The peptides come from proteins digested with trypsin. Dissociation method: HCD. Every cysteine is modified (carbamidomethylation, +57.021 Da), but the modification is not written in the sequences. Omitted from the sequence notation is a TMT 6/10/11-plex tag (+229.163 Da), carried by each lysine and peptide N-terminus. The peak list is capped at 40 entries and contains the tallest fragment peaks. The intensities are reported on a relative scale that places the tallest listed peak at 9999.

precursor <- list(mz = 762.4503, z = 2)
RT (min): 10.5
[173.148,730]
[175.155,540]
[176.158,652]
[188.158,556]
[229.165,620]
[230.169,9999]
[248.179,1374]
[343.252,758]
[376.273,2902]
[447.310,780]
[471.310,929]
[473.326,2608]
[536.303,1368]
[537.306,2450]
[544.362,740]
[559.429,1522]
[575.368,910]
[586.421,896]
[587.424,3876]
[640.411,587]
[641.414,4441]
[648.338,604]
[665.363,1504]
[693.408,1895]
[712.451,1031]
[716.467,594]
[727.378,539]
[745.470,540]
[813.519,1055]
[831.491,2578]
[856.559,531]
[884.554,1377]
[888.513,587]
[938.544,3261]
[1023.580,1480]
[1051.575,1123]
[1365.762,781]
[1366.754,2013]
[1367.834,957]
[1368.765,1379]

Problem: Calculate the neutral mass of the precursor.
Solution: Multiplying (m/z − 1.00728) by 2 gives a neutral mass of 1522.886 Da.

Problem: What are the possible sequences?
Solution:
1. KEN(+0.98)GYPK | 99%

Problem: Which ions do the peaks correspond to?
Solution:
376.273: y1
473.326: y2
693.408: y4
587.424: b1
716.467: b2
831.491: b3
888.513: b4
1051.575: b5
559.429: a1
1023.580: a5
230.169: tag ion